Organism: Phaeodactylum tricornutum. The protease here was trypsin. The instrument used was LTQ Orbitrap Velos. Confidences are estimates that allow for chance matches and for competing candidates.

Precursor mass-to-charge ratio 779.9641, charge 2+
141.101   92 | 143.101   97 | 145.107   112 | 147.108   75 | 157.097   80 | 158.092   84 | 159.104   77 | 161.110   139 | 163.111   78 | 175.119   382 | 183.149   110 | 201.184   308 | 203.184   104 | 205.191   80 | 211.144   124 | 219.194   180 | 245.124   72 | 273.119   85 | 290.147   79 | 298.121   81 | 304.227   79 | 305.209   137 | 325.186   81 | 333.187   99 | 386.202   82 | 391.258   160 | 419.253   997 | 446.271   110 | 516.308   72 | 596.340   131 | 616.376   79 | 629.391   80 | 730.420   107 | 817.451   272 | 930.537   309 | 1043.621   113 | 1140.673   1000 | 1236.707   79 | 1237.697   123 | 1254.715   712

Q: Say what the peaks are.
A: 158.092: y1-NH3 | 175.119: y1 | 183.149: int(PL-CO) | 211.144: int(PL) | 245.124: y2-NH3 | 273.119: int(SNA) | 333.187: y3 | 386.202: int(LSNA) | 391.258: a1 | 419.253: b1 | 446.271: y4 | 516.308: b2 | 596.340: int(PLLSNA) | 616.376: y6 | 629.391: b3 | 730.420: y7 | 817.451: y8 | 930.537: y9 | 1043.621: y10 | 1140.673: y11

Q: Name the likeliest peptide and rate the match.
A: [iTRAQ8plex]-NPLLSNAVLASR (0.99)